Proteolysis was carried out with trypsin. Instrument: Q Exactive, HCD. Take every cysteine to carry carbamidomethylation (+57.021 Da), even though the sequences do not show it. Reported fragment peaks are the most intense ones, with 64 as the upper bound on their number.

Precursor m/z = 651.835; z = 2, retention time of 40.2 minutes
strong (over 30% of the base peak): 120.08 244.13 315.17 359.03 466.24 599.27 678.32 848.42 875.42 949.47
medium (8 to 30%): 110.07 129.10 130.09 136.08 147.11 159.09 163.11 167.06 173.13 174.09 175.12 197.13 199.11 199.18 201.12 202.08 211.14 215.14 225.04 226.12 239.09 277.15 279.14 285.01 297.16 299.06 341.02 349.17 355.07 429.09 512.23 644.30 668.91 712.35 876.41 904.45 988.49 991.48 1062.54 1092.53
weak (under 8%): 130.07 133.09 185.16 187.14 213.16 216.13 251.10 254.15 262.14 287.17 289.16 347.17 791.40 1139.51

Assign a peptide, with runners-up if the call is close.
NSLIYLSYSDK, probability 99%

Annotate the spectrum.
147.11: y1, 262.14: y2, 349.17: y3, 512.23: y4, 599.27: y5, 712.35: y6, 875.42: y7, 988.49: y8, 202.08: b2, 315.17: b3, 129.10: y1-18, 130.09: y1-17, 244.13: y2-18, 297.16: b3-18, 174.09: a2, 287.17: a3, 136.08: immonium Y

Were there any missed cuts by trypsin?
No site was missed.

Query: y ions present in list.
y1, y2, y3, y4, y5, y6, y7 and y8.